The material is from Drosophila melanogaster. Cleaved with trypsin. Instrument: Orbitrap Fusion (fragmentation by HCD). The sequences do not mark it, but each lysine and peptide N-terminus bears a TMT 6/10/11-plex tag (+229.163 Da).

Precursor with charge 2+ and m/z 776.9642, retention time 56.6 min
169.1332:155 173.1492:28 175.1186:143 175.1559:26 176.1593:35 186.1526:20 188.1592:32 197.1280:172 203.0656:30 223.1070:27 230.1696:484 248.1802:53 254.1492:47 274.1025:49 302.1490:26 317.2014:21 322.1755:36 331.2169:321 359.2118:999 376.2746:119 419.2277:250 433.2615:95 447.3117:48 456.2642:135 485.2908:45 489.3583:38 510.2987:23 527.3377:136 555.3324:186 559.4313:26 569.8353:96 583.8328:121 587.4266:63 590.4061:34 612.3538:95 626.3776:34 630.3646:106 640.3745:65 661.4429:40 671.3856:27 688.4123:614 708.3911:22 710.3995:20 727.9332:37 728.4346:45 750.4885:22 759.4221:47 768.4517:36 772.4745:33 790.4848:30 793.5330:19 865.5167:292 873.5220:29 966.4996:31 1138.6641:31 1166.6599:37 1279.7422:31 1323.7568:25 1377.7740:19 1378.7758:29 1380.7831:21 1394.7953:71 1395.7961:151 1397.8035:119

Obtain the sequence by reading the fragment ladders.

The neutral mass is 1551.914 Da for the 2+ precursor at m/z 776.9642.

y ladder (C-terminus first), start = water + proton (19.018):
y1 175.1186: +156.1008 = R
y 688.4123: +513.2937 = an open gap
y 966.4996: +278.0873 = maybe D + Y, or M + M(+15.99); order not shown
End of the y ladder to MH+: 586.42 = K(+229.16) with the terminal +229.16

Start at 1.007 (a proton) and follow the b series from the N-terminus:
b1 587.4266: +586.4193 = K(+229.16) with the terminal +229.16
b2 750.4885: +163.0619 = Y
b3 865.5167: +115.0282 = D
b 1166.6599: +301.1432 = an open gap
b 1279.7422: +113.0823 = L/I
What is left from the last b ion to MH+ less water: 255.17 = maybe R + V; order not shown

The complement of y 175.1186 lies 99.07 from b 1279.7422: V

These steps get as far as KYD[gap 301.1432]LVR, leaving the gaps open. Read L as L or I.

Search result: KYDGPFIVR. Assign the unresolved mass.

Gap 301.1432 -> GPF (301.143)
Total: 1551.918 Da calculated, 1551.914 Da from the precursor.

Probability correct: 0.99
Assigned peaks: 175.1186 -> y1 | 230.1696 -> whole tag | 302.1490 -> internal GPF | 510.2987 -> b5 2+ | 559.4313 -> a1 | 583.8328 -> b6 2+ | 587.4266 -> b1 | 640.3745 -> b7 2+ | 671.3856 -> y6-NH3 | 688.4123 -> y6 | 750.4885 -> b2 | 768.4517 -> prec-NH3 2+ | 865.5167 -> b3 | 966.4996 -> y8 | 1138.6641 -> a6 | 1166.6599 -> b6 | 1279.7422 -> b7